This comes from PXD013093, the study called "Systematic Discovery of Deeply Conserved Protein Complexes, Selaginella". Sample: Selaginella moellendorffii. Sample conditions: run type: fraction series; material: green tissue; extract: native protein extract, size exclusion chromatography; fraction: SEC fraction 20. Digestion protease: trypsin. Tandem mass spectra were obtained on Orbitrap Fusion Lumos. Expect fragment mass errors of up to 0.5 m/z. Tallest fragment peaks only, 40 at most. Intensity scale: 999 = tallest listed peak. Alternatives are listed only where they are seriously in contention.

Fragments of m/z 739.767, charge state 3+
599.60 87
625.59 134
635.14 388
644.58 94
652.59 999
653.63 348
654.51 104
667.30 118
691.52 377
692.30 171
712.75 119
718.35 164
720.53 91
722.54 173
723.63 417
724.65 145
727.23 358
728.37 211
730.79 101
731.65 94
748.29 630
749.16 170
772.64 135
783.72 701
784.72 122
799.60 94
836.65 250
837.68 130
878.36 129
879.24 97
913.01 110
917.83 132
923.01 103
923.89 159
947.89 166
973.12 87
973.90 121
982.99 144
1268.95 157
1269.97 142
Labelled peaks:
652.59: y(6)
723.63: y(7)
836.65: y(8)
625.59: b(6)
599.60: b(11)++
1268.95: b(12)
635.14: b(12)++
691.52: b(13)++
748.29: b(14)++
783.72: b(15)++
973.90: b(19)++
653.63: y(6) iso1
724.65: y(7) iso1
837.68: y(8) iso1
1269.97: b(12) iso1
ID: LGEVLISEEVQALLAPAVLPR, probability 0.90
Modifications: none
Elemental formula: C101H173N25O30
Bond coverage: 7 of 20
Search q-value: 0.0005
Protein: Plastid lipid-associated protein/fibrillin conserved domain-containing protein (SELMODRAFT_429314, D8T5S2)
Order not fixed by the main ion series: L1-I6, S7-Q11, P16-L19, P20-R21